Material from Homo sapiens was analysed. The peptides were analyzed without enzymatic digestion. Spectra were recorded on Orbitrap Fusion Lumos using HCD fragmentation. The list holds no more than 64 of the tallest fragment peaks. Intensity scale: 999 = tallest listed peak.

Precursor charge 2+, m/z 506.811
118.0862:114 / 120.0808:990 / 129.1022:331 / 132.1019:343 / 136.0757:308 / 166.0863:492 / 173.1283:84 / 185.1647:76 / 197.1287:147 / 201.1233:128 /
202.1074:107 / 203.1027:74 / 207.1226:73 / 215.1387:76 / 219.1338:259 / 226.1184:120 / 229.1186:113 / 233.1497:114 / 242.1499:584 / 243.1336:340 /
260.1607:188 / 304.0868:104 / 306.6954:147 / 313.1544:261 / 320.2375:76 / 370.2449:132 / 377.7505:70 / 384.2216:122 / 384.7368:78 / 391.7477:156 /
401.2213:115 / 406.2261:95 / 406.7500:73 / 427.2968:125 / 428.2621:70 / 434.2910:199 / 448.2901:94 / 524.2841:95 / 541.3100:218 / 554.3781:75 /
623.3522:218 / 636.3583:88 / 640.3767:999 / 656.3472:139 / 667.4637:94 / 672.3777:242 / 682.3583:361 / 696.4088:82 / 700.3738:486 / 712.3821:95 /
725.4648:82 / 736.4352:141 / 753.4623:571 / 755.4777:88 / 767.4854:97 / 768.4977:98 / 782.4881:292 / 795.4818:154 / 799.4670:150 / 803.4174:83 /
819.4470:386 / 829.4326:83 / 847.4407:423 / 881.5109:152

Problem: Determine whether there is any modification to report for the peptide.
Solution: No modifications to list.

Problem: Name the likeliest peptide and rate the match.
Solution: {"KQIGNVLQI": "99%"}

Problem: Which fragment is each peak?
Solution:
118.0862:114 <none> / 120.0808:990 <none> / 129.1022:331 <none> / 132.1019:343 <y1> / 136.0757:308 <none> / 166.0863:492 <none> / 173.1283:84 <none> / 185.1647:76 <none> / 197.1287:147 <none> / 201.1233:128 <none> /
202.1074:107 <none> / 203.1027:74 <none> / 207.1226:73 <none> / 215.1387:76 <none> / 219.1338:259 <none> / 226.1184:120 <none> / 229.1186:113 <none> / 233.1497:114 <none> / 242.1499:584 <y2-H2O> / 243.1336:340 <y2-NH3> /
260.1607:188 <y2> / 304.0868:104 <none> / 306.6954:147 <none> / 313.1544:261 <none> / 320.2375:76 <none> / 370.2449:132 <b3> / 377.7505:70 <none> / 384.2216:122 <int(IGNV)> / 384.7368:78 <none> / 391.7477:156 <none> /
401.2213:115 <none> / 406.2261:95 <none> / 406.7500:73 <none> / 427.2968:125 <none> / 428.2621:70 <none> / 434.2910:199 <none> / 448.2901:94 <none> / 524.2841:95 <b5-NH3> / 541.3100:218 <b5> / 554.3781:75 <none> /
623.3522:218 <b6-NH3> / 636.3583:88 <none> / 640.3767:999 <b6> / 656.3472:139 <none> / 667.4637:94 <none> / 672.3777:242 <none> / 682.3583:361 <none> / 696.4088:82 <none> / 700.3738:486 <none> / 712.3821:95 <none> /
725.4648:82 <a7> / 736.4352:141 <b7-NH3> / 753.4623:571 <b7> / 755.4777:88 <none> / 767.4854:97 <none> / 768.4977:98 <none> / 782.4881:292 <none> / 795.4818:154 <none> / 799.4670:150 <none> / 803.4174:83 <none> /
819.4470:386 <none> / 829.4326:83 <none> / 847.4407:423 <none> / 881.5109:152 <none>

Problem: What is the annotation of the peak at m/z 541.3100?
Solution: What appears at m/z 541.3100 is b5, namely the first 5 residues (KQIGN), charge 1+.